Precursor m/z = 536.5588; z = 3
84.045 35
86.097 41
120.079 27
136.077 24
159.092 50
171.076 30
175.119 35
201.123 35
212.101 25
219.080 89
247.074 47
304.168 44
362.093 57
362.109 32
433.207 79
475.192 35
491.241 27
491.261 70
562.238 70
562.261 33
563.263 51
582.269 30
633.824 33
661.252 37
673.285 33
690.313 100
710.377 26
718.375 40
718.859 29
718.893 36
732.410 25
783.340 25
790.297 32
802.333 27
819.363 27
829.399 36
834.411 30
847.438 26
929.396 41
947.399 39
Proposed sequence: DMDLWEQQEEER - 99%
Monoisotopic mass: 1606.6570 Da
Precursor mass error: -1.5 ppm
Bonds covered: 9 of 11
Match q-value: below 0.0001
From protein: Eukaryotic translation initiation factor 3 subunit A (EIF3A, Q14152)
Protein positions: 721-732
Species: Homo sapiens
Residues the ladder does not order: D1-M2, D3-L4
Peaks accounted for: 84.045 E-H2O immonium, 86.097 L/I immonium, 159.092 W immonium, 175.119 y1, 219.080 a2, 247.074 b2, 304.168 y2, 433.207 y3, 475.192 b4, 562.238 y4, 661.252 b5, 673.285 y5-NH3, 690.313 y5, 790.297 b6, 929.396 y7-H2O, 947.399 y7

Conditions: The sample analysed here came from Homo sapiens. Conditions of this sample: material: induced pluripotent stem cells; strain: 32R1-P32. Enzyme used for proteolysis: trypsin. Acquired on TripleTOF 5600.